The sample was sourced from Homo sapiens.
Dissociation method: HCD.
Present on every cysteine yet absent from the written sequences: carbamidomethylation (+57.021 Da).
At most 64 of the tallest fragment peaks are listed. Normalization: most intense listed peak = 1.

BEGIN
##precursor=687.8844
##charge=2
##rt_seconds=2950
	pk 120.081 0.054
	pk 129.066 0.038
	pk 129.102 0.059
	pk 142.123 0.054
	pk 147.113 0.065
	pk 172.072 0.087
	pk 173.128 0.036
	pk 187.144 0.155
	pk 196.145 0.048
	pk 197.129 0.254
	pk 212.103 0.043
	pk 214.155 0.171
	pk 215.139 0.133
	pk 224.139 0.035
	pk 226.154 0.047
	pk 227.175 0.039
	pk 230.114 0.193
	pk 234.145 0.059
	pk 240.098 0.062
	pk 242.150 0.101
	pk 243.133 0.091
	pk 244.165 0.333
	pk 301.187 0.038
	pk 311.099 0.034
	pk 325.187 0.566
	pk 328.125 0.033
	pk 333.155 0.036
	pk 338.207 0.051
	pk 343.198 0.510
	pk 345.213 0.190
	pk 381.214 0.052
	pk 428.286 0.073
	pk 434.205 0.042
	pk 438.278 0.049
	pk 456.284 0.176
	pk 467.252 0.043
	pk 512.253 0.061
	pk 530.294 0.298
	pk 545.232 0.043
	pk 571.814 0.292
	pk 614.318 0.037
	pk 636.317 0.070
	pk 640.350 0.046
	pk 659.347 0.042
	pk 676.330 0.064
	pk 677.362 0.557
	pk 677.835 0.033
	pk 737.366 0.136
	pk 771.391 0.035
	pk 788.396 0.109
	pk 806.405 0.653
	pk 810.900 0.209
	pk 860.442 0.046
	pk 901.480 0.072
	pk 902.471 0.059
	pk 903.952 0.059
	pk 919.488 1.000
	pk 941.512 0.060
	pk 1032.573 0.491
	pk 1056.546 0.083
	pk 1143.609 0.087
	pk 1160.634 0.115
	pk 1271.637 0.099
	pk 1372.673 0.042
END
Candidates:
* LTQILEFGQTPK [0.99]
Modifications: none; Calculated monoisotopic mass: 1373.7555 Da; Explained intensity: 79%; Bonds covered: 9 of 11; Species: Homo sapiens; Measured neutral mass: 1373.754 Da; Stretches of unproven order: L1-T2, G8-Q9
Assigned peaks:
120.081,imm(F)
129.102,y1-H2O
147.113,y1
187.144,a2
197.129,b2-H2O
212.103,internal-TQ-H2O
214.155,internal-QI-CO
215.139,b2
226.154,y2-H2O
227.175,internal-IL
230.114,internal-TQ
242.150,internal-QI
243.133,internal-LE
244.165,y2
325.187,b3-H2O
333.155,internal-FGQ
343.198,b3
345.213,y3
428.286,a4
434.205,internal-FGQT
456.284,b4
530.294,y5
571.814,y10-H2O²⁺
659.347,y6-H2O
677.362,y6
788.396,y7-H2O
806.405,y7
901.480,y8-H2O
919.488,y8
1032.573,y9
1143.609,y10-NH3
1160.634,y10